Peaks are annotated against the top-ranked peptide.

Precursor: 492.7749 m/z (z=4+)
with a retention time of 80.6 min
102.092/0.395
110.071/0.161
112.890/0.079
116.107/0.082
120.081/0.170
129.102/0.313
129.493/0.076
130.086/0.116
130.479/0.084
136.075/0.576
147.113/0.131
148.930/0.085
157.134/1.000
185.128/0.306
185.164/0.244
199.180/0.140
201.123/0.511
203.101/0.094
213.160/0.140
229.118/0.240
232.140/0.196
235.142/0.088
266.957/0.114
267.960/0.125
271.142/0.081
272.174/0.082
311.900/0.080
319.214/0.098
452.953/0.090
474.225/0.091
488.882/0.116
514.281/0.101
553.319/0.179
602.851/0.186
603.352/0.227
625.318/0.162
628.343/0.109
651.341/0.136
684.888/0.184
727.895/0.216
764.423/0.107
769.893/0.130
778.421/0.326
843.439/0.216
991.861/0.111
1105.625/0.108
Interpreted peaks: 110.071: immonium H, 129.102: y1-H2O+, 130.086: y1-NH3+, 136.075: immonium Y, 147.113: y1+, 157.134: a2+, 185.128: b2+, 185.164: internal-LV-CO, 201.123: internal-VE-CO, 213.160: internal-LV, 229.118: internal-VE, 514.281: b5+, 553.319: y8++, 602.851: y9++, 603.352: y9++ isotope, 651.341: y5+, 727.895: b12++, 764.423: y6+, 778.421: y12++, 1105.625: y8+
Candidate: ALVETSYVK[+114.0429]VLHHMVK (prob. 99%)
Modifications: a diglycine remnant of ubiquitin on K9
Calculated mass: 1967.0663 Da
Mass error: +2.2 ppm
Backbone bonds with an ion: 9 of 15
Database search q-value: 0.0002
Source protein: Melanoma-associated antigen 3 (MAGEA3, P43357)
Residues: 277-292
Taxon: Homo sapiens

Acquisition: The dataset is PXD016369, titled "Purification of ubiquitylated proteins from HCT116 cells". The sample was taken from Homo sapiens. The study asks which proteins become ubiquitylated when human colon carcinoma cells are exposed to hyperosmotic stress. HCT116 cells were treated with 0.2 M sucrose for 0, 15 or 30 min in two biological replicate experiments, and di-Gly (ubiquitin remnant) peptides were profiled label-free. Sample conditions: strain: HCT116; material: cells; health: colon carcinoma; treatment: untreated; dose: 0 M; time: 0 min; extract: di-Gly peptide enrichment of TUBE-captured ubiquitylated proteins. For digestion, trypsin was used. Instrument | Q Exactive.